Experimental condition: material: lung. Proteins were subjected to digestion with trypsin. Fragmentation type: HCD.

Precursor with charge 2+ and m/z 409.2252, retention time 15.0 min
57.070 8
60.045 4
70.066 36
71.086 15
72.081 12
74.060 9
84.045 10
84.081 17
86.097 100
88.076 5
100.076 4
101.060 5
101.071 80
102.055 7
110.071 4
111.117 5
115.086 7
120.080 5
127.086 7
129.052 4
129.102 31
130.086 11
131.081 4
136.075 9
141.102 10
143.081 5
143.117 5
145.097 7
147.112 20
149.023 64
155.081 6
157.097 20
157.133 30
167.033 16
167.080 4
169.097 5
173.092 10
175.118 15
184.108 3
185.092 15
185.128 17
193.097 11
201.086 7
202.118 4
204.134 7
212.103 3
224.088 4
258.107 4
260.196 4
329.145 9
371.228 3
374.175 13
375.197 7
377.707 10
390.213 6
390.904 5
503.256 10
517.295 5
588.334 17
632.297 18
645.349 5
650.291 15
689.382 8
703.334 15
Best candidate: (+57.02)-ATAEQLK
Estimated confidence: moderate
Measured neutral mass: 816.436 Da
Explained peaks: imm. T 74.060; imm. E-H2O 84.045; imm. K-NH3 84.081; imm. L/I 86.097; a1 101.071; imm. E 102.055; y1-H2O 129.102; y1-NH3 130.086; y1 147.112; a2 202.118; b2-H2O 212.103; y2 260.196; internal-AEQ 329.145; y3-NH3 371.228; y4 517.295; y5 588.334; y6 689.382